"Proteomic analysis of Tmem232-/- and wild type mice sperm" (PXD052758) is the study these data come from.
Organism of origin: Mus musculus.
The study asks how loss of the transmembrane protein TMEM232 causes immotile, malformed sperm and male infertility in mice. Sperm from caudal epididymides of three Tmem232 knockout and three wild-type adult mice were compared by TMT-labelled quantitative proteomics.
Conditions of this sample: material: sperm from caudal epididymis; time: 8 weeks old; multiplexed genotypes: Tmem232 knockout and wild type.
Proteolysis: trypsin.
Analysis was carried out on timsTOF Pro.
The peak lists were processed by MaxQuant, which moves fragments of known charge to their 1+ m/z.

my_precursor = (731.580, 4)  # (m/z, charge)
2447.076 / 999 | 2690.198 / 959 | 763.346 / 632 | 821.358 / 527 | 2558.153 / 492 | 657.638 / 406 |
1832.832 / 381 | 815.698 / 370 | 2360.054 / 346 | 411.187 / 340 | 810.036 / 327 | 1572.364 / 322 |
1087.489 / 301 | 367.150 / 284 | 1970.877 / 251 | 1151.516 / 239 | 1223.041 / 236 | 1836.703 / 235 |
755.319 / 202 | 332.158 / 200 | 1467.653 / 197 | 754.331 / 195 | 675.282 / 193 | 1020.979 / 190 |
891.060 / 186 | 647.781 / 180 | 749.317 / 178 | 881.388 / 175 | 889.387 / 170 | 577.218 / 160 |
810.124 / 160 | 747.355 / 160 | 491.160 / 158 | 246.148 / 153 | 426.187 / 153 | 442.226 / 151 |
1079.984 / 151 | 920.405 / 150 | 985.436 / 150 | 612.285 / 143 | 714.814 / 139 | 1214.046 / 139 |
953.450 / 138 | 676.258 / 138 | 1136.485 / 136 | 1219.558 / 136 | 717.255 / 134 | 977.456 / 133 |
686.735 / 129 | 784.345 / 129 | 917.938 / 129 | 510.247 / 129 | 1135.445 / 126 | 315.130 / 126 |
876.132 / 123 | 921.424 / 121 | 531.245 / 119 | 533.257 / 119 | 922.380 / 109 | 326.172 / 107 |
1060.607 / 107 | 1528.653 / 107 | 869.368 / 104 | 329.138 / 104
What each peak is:
y6+	821.358
y6++	411.187
y9+ +SDK	1151.516
y11++ +NY	714.814
y12++ +P	763.346
y15+ +AVH	1832.832
y16++ +H	985.436
y17++ +A	1020.979
y21++	1223.041
y21+++	815.698
y22+ +I	2558.153
y12-H2O++	754.331
y21-H2O++	1214.046
b17-H2O++	921.424
Best candidate: SFMISADMAHAVHPNYSDKHEENHR [probable]
Chemical formula: C124H183N39O40S2 | Calculated monoisotopic mass: 2922.2926 Da | Matched intensity: 29% | Measured neutral mass: 2922.291 Da